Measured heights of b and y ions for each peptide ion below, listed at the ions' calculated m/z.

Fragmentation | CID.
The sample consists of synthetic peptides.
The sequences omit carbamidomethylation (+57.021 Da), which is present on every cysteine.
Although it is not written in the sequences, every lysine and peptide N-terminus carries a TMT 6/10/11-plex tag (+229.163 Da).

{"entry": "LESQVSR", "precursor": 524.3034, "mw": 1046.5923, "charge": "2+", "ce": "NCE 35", "peak_list": [[175.12, 34, "y1"], [245.14, 22, "y4^2"], [262.15, 5, "y2"], [343.25, 28, "b1"], [353.18, 2, "y6^2"], [361.22, 9, "y3"], [472.30, 80, "b2"], [489.28, 18, "y4"], [559.33, 18, "b3"], [576.31, 83, "y5"], [687.39, 100, "b4"], [705.35, 60, "y6"], [786.46, 84, "b5"], [873.49, 65, "b6"]]}

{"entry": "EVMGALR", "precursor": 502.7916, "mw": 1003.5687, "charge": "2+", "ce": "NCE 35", "peak_list": [[175.12, 28, "y1"], [288.20, 2, "y2"], [323.69, 4, "y6^2"], [359.21, 30, "b1"], [416.26, 11, "y4"], [458.28, 17, "b2"], [547.30, 16, "y5"], [589.32, 14, "b3"], [646.37, 59, "y6"], [717.38, 100, "b5"], [830.46, 52, "b6"]]}

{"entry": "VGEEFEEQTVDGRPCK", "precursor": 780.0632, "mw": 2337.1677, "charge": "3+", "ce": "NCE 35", "peak_list": [[317.18, 6, "y3^2"], [329.24, 5, "b1"], [376.28, 7, "y1"], [386.26, 2, "b2"], [423.74, 100, "y5^2"], [481.26, 2, "y6^2"], [515.30, 9, "b3"], [530.79, 1, "y7^2"], [536.31, 5, "y2"], [581.32, 3, "y8^2"], [633.36, 33, "y3"], [644.35, 11, "b4"], [645.35, 16, "y9^2"], [709.87, 10, "y10^2"], [791.41, 5, "b5"], [846.48, 13, "y5"], [847.92, 14, "y12^2"], [853.42, 8, "b13^2"], [901.94, 1, "b14^2"], [912.44, 6, "y13^2"], [920.46, 15, "b6"], [961.51, 4, "y6"], [976.96, 3, "y14^2"], [981.96, 2, "b15^2"], [1005.48, 36, "y15^2"], [1049.50, 13, "b7"], [1060.58, 2, "y7"], [1161.62, 2, "y8"], [1177.56, 5, "b8"], [1278.61, 2, "b9"], [1377.67, 2, "b10"], [1492.70, 29, "b11"]]}

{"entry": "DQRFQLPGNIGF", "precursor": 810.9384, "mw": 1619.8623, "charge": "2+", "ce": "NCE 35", "peak_list": [[345.20, 40, "b1"], [450.23, 1, "y4"], [473.26, 3, "b2"], [509.29, 12, "b6^2"], [557.81, 5, "b7^2"], [586.32, 12, "b8^2"], [604.31, 46, "y6"], [629.36, 24, "b3"], [643.35, 100, "b9^2"], [699.89, 75, "b10^2"], [717.39, 12, "y7"], [728.40, 68, "b11^2"], [776.43, 5, "b4"], [845.45, 1, "y8"], [904.48, 25, "b5"], [1017.57, 79, "b6"], [1148.62, 3, "y10"], [1171.64, 3, "b8"], [1276.68, 36, "y11"], [1285.69, 8, "b9"]]}

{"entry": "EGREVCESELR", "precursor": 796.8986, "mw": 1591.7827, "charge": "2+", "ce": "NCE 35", "peak_list": [[288.20, 43, "y2"], [317.16, 1, "y5^2"], [359.21, 9, "b1"], [417.25, 2, "y3"], [504.28, 39, "y4"], [545.26, 4, "b7^2"], [572.34, 9, "b3"], [588.78, 4, "b8^2"], [617.80, 100, "y10^2"], [633.32, 3, "y5"], [653.30, 17, "b9^2"], [701.38, 12, "b4"], [709.84, 21, "b10^2"], [800.45, 1, "b5"], [892.42, 12, "y7"], [960.48, 2, "b6"], [1021.46, 10, "y8"], [1089.52, 36, "b7"], [1176.55, 3, "b8"], [1177.56, 2, "y9"], [1234.58, 8, "y10"], [1305.59, 73, "b9"], [1418.68, 27, "b10"]]}

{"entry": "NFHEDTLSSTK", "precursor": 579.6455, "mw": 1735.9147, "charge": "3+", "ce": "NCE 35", "peak_list": [[314.67, 6, "b3^2"], [344.21, 1, "b1"], [376.28, 29, "y1"], [379.20, 15, "b4^2"], [436.71, 41, "b5^2"], [477.32, 41, "y2"], [487.23, 89, "b6^2"], [491.28, 5, "b2"], [543.77, 49, "b7^2"], [555.30, 4, "y8^2"], [564.36, 58, "y3"], [587.29, 13, "b8^2"], [628.34, 13, "b3"], [630.81, 11, "b9^2"], [651.39, 100, "y4"], [681.33, 7, "b10^2"], [697.36, 2, "y10^2"], [757.38, 4, "b4"], [764.47, 13, "y5"], [865.52, 7, "y6"], [872.41, 4, "b5"], [973.46, 2, "b6"], [980.55, 4, "y7"]]}

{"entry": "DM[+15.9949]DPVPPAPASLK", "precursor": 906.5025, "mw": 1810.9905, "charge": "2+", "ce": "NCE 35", "peak_list": [[345.20, 4, "b1"], [376.28, 13, "y1"], [489.36, 4, "y2"], [492.23, 2, "b2"], [505.32, 4, "y8^2"], [576.39, 4, "y3"], [603.38, 2, "y10^2"], [607.26, 67, "b3"], [647.43, 1, "y4"], [704.31, 2, "b4"], [744.48, 24, "y5"], [803.38, 53, "b5"], [815.52, 5, "y6"], [912.57, 3, "y7"], [1009.62, 100, "y8"], [1068.52, 10, "b8"], [1108.69, 1, "y9"], [1205.75, 84, "y10"], [1236.61, 2, "b10"], [1320.77, 2, "y11"], [1323.65, 3, "b11"], [1436.73, 7, "b12"], [1467.81, 2, "y12"]]}

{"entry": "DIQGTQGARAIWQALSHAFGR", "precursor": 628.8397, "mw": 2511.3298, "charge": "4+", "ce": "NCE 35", "peak_list": [[225.63, 2, "y4^2"], [232.14, 2, "y2"], [286.82, 1, "y8^3"], [294.16, 15, "y5^2"], [329.51, 2, "y9^3"], [337.67, 13, "y6^2"], [345.20, 5, "b1"], [379.21, 16, "y3"], [394.21, 7, "y7^2"], [429.23, 1, "y11^3"], [429.73, 10, "y8^2"], [450.25, 39, "y4"], [452.91, 3, "y12^3"], [458.28, 5, "b2"], [493.76, 3, "y9^2"], [504.94, 3, "y13^3"], [528.62, 4, "y14^3"], [547.63, 3, "y15^3"], [578.82, 10, "b9^2"], [586.34, 16, "b3"], [587.30, 42, "y5"], [590.32, 9, "y16^3"], [614.34, 28, "b10^2"], [643.36, 14, "b4"], [670.88, 76, "b11^2"], [674.34, 69, "y6"], [678.86, 13, "y12^2"], [685.69, 2, "y19^3"], [688.37, 12, "b17^3"], [712.05, 17, "b18^3"], [723.39, 8, "y20^3"], [744.41, 5, "b5"], [756.91, 1, "y13^2"], [761.07, 5, "b19^3"], [763.92, 35, "b12^2"], [780.08, 9, "b20^3"], [787.42, 23, "y7"], [792.43, 2, "y14^2"], [820.94, 9, "y15^2"], [827.95, 48, "b13^2"], [858.46, 19, "y8"], [863.47, 100, "b14^2"], [872.47, 2, "b6"], [884.97, 3, "y16^2"], [920.01, 15, "b15^2"], [929.49, 2, "b7"], [963.52, 31, "b16^2"], [986.52, 2, "y9"], [1172.60, 1, "y10"]]}

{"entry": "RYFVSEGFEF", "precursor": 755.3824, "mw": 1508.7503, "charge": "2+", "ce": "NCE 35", "peak_list": [[386.27, 3, "b1"], [442.20, 4, "y3"], [506.28, 19, "b6^2"], [534.79, 12, "b7^2"], [549.33, 1, "b2"], [608.32, 30, "b8^2"], [672.84, 100, "b9^2"], [696.40, 5, "b3"], [715.29, 3, "y6"], [795.47, 8, "b4"], [882.50, 3, "b5"], [1011.55, 6, "b6"], [1068.57, 7, "b7"], [1215.64, 10, "b8"], [1344.68, 2, "b9"]]}

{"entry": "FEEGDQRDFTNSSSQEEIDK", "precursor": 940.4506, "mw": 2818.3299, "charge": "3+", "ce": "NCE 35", "peak_list": [[376.28, 1, "y1"], [377.24, 39, "b1"], [604.39, 28, "y3"], [733.86, 16, "y11^2"], [807.37, 7, "b5"], [979.44, 1, "b15^2"], [990.53, 9, "y6"], [1006.99, 100, "y15^2"], [1043.96, 11, "b16^2"], [1091.53, 1, "b7"], [1093.01, 8, "y17^2"], [1108.48, 13, "b17^2"], [1157.54, 7, "y18^2"], [1165.02, 11, "b18^2"], [1206.56, 5, "b8"], [1222.54, 51, "b19^2"], [1251.63, 5, "y9"], [1365.67, 3, "y10"], [1466.72, 3, "y11"], [1568.72, 1, "b11"], [1613.79, 12, "y12"], [1728.81, 3, "y13"]]}

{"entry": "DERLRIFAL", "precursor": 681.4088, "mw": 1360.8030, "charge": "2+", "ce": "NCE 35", "peak_list": [[345.20, 34, "b1"], [444.79, 15, "y7^2"], [450.27, 7, "b5^2"], [474.24, 11, "b2"], [506.81, 2, "b6^2"], [509.31, 100, "y8^2"], [580.34, 13, "b7^2"], [615.86, 50, "b8^2"], [619.39, 4, "y5"], [630.34, 4, "b3"], [732.48, 6, "y6"], [743.42, 2, "b4"], [888.58, 11, "y7"], [1017.62, 27, "y8"]]}

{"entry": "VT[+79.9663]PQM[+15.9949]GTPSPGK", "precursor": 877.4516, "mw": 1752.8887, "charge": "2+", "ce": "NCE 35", "peak_list": [[329.24, 4, "b1"], [376.28, 7, "y1"], [433.30, 2, "y2"], [510.25, 27, "b2"], [530.35, 25, "y3"], [617.38, 3, "y4"], [622.83, 2, "y10^2"], [713.34, 3, "y11^2"], [714.43, 40, "y5"], [735.36, 7, "b4"], [815.48, 6, "y6"], [939.42, 2, "b6"], [1019.54, 4, "y8"], [1040.47, 4, "b7"], [1137.52, 1, "b8"], [1224.55, 3, "b9"], [1244.65, 100, "y10"], [1378.63, 2, "b11"]]}

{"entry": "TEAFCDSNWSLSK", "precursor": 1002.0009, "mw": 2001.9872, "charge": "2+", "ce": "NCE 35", "peak_list": [[331.22, 5, "b1"], [376.28, 13, "y1"], [460.26, 23, "b2"], [463.31, 20, "y2"], [531.30, 16, "b3"], [576.39, 10, "y3"], [663.42, 23, "y4"], [678.37, 15, "b4"], [838.40, 10, "b5"], [849.50, 17, "y5"], [953.42, 100, "b6"], [963.55, 8, "y6"], [1040.46, 6, "b7"], [1050.58, 86, "y7"], [1154.50, 15, "b8"], [1165.61, 15, "y8"], [1325.64, 16, "y9"], [1340.58, 11, "b9"], [1427.61, 7, "b10"], [1472.70, 13, "y10"], [1540.69, 7, "b11"], [1543.74, 15, "y11"], [1627.73, 6, "b12"], [1672.78, 5, "y12"]]}